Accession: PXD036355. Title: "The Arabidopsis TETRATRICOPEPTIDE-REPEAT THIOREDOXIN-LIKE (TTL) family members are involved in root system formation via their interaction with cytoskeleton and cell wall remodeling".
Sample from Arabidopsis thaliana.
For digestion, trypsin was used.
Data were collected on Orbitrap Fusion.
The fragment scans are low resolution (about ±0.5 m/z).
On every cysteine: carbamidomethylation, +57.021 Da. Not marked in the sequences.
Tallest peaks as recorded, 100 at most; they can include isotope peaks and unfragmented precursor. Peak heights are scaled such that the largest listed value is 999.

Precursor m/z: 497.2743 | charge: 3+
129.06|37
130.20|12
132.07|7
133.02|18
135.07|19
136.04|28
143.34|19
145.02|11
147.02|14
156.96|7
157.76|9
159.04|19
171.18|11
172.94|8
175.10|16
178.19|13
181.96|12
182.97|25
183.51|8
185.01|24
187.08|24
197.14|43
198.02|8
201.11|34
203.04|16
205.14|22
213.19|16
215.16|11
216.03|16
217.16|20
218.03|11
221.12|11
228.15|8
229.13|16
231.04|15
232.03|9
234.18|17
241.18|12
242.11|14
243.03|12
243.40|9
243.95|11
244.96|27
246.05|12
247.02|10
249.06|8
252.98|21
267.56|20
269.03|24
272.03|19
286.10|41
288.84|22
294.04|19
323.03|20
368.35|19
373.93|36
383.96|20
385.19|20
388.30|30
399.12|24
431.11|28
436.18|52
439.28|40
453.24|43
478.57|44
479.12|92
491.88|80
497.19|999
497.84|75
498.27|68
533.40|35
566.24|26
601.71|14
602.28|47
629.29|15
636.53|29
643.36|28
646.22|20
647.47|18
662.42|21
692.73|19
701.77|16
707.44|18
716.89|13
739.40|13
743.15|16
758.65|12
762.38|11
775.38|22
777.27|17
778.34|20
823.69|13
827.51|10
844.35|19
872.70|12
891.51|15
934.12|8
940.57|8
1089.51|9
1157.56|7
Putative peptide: CKFPLEIVDAVAK, probability 99%
Chemical formula: C68H112N16O19S; Intensity explained: 13%; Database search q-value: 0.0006; Protein match: 12-oxophytodienoate reductase 1 (OPR1, Q8LAH7); Location: 213-225; Organism: Arabidopsis thaliana; Precursor neutral mass: 1488.801 Da; Residues the ladder does not order: C1-F3, V8-D9, A10-A12
What each peak is: 479.12 y9++, 436.18 b3, 602.28 y6, 129.06 y1-H2O, 533.40 b4, 388.30 y4, 775.38 b6, 646.22 b5, 844.35 y8, 133.02 a1, 629.29 b5-NH3, 147.02 y1